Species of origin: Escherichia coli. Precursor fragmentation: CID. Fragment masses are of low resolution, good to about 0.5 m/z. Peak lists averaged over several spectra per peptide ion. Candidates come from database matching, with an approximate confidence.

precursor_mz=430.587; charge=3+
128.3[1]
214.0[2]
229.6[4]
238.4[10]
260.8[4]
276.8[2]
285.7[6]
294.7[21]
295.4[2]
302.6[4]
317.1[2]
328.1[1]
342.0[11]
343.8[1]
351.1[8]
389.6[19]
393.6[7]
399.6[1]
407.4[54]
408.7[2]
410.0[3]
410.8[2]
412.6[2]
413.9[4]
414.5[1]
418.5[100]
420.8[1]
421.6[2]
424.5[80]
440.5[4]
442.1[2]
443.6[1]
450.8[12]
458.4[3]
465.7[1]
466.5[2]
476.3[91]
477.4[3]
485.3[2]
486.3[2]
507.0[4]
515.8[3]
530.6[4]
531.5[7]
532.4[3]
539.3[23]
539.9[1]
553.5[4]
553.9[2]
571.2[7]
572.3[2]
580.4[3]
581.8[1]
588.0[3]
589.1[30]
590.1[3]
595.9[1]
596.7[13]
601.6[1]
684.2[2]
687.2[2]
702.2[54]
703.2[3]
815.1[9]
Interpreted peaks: 294.7 -> y6++, 351.1 -> y7++, 476.3 -> b4, 589.1 -> b5, 702.2 -> b6, 407.4 -> b7-H2O++ or y8++, 424.5 -> precursor-H2O+++, 477.4 -> b4 isotope, 590.1 -> b5 isotope, 703.2 -> b6 isotope
Call: QFISILEAGIAK
Probability: 0.75
Other contenders: none of these [0.25]